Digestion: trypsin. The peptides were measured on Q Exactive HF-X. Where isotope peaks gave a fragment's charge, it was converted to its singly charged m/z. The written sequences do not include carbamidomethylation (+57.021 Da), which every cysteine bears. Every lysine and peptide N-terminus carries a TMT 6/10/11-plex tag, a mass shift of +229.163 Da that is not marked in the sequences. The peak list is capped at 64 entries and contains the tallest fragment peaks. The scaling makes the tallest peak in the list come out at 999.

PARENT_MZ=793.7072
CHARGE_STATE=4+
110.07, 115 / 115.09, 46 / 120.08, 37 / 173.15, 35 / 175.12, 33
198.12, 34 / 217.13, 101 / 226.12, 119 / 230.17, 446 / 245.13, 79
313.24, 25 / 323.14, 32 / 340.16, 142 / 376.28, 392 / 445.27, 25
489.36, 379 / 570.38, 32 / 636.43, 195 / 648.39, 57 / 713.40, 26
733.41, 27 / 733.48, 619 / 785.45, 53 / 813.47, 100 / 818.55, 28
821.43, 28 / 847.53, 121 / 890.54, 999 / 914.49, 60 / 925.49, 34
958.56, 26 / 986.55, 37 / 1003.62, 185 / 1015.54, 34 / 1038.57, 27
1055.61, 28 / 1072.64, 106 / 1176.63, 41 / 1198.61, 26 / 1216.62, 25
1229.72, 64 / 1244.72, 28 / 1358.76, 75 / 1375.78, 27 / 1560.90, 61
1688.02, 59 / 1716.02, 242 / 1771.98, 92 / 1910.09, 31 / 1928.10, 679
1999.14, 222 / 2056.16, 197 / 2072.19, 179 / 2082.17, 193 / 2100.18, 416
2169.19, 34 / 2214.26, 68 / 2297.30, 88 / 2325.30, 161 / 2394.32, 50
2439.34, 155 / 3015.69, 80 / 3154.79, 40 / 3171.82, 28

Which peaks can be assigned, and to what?
120.08 is immonium F, 198.12 is int. PQ-CO, 217.13 is int. PF-CO, 226.12 is int. PQ, 230.17 is tag ion, 245.13 is int. PF, 340.16 is int. PQN, 376.28 is y1, 489.36 is y2, 636.43 is y3, 713.40 is int. PEEK, 733.48 is y4, 847.53 is y5, 890.54 is b4, 925.49 is int. PEEKPD, 958.56 is y6-NH3, 1003.62 is b5, 1055.61 is y7-NH3, 1072.64 is y7, 1229.72 is b7, 1244.72 is y9, 1358.76 is b8, 1688.02 is a9, 1716.02 is b9, 1910.09 is b11-H2O, 1928.10 is b11, 1999.14 is b12, 2072.19 is a13, 2082.17 is b13-H2O, 2100.18 is b13, 2169.19 is y15, 2297.30 is a15, 2325.30 is b15, 2439.34 is b16, 3171.82 is precursor

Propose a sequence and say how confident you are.
SKTDLPEEKPDATPQNPFLK
Reliability: 99%